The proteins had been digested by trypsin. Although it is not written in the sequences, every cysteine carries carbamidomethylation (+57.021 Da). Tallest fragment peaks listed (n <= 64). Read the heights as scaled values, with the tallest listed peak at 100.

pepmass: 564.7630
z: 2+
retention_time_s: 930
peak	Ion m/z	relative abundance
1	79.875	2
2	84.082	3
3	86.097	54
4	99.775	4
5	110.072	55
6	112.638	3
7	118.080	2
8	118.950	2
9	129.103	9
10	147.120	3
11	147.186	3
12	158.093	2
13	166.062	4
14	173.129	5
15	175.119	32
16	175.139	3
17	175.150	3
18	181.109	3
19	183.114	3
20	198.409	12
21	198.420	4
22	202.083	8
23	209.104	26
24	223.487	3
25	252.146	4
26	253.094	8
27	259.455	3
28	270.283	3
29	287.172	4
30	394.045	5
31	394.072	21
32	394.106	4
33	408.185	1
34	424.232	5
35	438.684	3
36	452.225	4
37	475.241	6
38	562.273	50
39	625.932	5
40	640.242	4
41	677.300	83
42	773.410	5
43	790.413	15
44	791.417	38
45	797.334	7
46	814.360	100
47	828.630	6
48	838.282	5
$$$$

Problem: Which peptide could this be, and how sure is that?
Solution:
  GGSIHDSYHR (prob. 99%)

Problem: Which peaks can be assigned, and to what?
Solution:
86.097 Imm-L/I
110.072 Imm-H
158.093 y1-NH3
175.119 y1
202.083 b3
253.094 internal HD
424.232 a5
452.225 b5
475.241 y3
562.273 y4
677.300 y5
797.334 y6-NH3
814.360 y6